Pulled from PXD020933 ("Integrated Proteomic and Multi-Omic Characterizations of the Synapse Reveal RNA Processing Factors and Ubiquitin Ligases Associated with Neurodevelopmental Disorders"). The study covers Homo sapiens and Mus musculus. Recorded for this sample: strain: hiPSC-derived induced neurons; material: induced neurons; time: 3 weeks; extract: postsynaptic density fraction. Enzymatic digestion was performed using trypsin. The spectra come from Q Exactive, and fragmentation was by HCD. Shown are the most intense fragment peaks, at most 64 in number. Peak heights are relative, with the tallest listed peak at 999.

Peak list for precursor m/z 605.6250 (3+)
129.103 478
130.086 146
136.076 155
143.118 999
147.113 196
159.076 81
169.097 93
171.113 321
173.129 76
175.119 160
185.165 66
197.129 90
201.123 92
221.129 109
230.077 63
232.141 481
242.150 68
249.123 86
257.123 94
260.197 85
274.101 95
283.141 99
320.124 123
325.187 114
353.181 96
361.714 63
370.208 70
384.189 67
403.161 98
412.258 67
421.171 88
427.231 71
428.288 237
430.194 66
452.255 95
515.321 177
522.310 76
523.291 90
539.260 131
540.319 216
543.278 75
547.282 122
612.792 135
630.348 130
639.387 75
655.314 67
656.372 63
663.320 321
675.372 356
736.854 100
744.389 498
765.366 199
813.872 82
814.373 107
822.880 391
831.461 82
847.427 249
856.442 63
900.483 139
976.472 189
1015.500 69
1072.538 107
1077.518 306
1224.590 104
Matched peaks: y1 175.119 | y2 232.141 | y5 547.282 | y6 675.372 | y8 847.427 | y9 976.472 | y10 1077.518 | y10²⁺ 539.260 | y11 1224.590 | y11²⁺ 612.792 | y12²⁺ 663.320 | y13²⁺ 736.854 | y14²⁺ 765.366 | y15²⁺ 822.880 | b2 171.113 | y15-H2O²⁺ 813.872 | y15-NH3²⁺ 814.373 | a2 143.118 | internal-SL-CO 173.129 | internal-SL 201.123 | internal-FT-CO 221.129 | internal-FT 249.123 | internal-DGF 320.124 | internal-DGFT 421.171 | internal-EGDK 430.194
Peptide: AVDGFTFTEGDKSLDGR
Match probability: 99%
Modifications: none | Molecular formula: C78H119N21O29 | Precursor error: +2.7 ppm | Matched intensity: 53% | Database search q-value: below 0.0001 | Source protein: Neural cell adhesion molecule 2 (NCAM2, O15394) | Precursor neutral mass: 1813.853 Da | Order taken from the database: A1-V2, G10-D11, S13-D15